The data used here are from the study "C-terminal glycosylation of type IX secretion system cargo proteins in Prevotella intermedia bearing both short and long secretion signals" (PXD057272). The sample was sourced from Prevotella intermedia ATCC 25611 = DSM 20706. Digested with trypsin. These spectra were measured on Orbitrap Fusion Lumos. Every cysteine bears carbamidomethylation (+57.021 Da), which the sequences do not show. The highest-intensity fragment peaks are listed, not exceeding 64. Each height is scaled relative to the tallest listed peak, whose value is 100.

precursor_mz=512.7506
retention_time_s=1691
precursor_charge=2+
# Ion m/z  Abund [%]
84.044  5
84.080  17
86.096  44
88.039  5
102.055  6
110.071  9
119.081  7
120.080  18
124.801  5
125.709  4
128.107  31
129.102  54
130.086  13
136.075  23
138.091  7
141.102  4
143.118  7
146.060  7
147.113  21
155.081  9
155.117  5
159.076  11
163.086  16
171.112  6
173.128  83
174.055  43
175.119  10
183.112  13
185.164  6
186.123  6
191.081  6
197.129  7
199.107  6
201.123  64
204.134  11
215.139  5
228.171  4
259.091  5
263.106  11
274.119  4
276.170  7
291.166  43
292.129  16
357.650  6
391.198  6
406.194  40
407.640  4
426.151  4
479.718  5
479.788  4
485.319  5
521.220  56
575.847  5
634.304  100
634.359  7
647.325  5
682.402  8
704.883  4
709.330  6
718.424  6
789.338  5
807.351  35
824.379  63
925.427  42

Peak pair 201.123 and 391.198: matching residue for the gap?
Delta = 190.075; match: tryptophan (W) with oxidation to kynurenine (residue mass 190.074).

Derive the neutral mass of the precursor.
1023.487 Da, calculated as (m/z − 1.00728) × 2.

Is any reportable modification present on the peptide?
Yes, the peptide has oxidation to kynurenine on W3.

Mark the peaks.
147.113: y1; 204.134: y2; 291.166: y3; 406.194: y4; 521.220: y5; 634.304: y6; 824.379: y7; 925.427: y8; 201.123: b2; 391.198: b3; 129.102: y1-H2O; 130.086: y1-NH3; 186.123: y2-H2O; 807.351: y7-NH3; 183.112: b2-H2O; 173.128: a2; 274.119: internal TW[+3.9949]-H2O; 292.129: internal TW[+3.9949]; 84.080: imm K-NH3; 86.096: imm L/I; 88.039: imm D

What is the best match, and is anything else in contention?
VTW[+3.9949]IDDSGK
Reliability: fairly confident

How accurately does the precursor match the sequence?
Theoretical m/z = 512.7509, thus error = -0.6 ppm.